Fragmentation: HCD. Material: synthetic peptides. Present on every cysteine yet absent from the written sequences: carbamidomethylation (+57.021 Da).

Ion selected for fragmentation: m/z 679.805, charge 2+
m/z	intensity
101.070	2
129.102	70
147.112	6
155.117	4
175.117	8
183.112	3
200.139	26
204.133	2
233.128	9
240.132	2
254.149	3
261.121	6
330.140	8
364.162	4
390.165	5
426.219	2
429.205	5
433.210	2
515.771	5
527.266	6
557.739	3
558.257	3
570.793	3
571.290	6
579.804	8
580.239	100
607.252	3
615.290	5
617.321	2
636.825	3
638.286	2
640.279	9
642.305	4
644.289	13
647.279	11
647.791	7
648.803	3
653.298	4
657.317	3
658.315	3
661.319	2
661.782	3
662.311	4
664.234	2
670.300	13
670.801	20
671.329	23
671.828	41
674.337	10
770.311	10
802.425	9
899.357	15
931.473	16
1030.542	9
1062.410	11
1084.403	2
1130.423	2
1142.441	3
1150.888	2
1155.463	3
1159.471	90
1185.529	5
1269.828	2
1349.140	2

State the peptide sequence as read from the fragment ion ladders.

Neutral mass 1357.595 Da (precursor m/z 679.805, 2+).

y ions in order from the C-terminus, measured from water plus a proton (19.018):
y1 147.112: +128.094 = K
y2 204.133: +57.021 = G
y3 364.162: +160.029 = C(+57.02)
y5 607.252: +243.090 = a gap consistent with D + Q, or E + N, or G + W
y6 770.311: +163.059 = Y
y7 899.357: +129.046 = E
y8 1062.410: +163.053 = Y
y9 1159.471: +97.061 = P
MH+ exceeds the last y ion by 199.13, corresponding to a gap consistent with A + K

Here is the b series, read from the N-terminus and starting from a proton (1.007):
b2 200.139: +199.132 = a gap consistent with A + K
b? 1155.463: +955.324 = unidentified residues
The whole peptide (MH+ - H2O) lies 185.13 above the last b ion, matching a gap consistent with G + K

Reading, N- to C-terminus: <199.132>PYEY<243.090>CGK (unresolved stretches are given as masses).

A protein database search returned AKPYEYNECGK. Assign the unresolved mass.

The gap of 199.132 is AK, calculated 199.132.
The gap of 243.090 is NE, calculated 243.086.
Whole peptide: calculated 1357.597 Da, measured 1357.595.

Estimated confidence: confident
Annotated peaks:
y1-H2O: 129.102
y1: 147.112
b2-NH3: 183.112
b2: 200.139
y2: 204.133
int PY-CO: 233.128
int PY: 261.121
y3: 364.162
int PYE: 390.165
b5-H2O: 571.290
y9^2: 580.239
y5: 607.252
y10^2: 644.289
p-H2O^2: 670.801
y6: 770.311
y7: 899.357
y8: 1062.410
y9-NH3: 1142.441
b9: 1155.463
y9: 1159.471
Probably co-isolated: SNQVEKFTNHR, 2+, precursor 680.34. Ions: y1 175.117, b3 330.140, y3 426.219, b4 429.205, y4 527.266, y5 674.337, y6 802.425, y7 931.473, y8 1030.542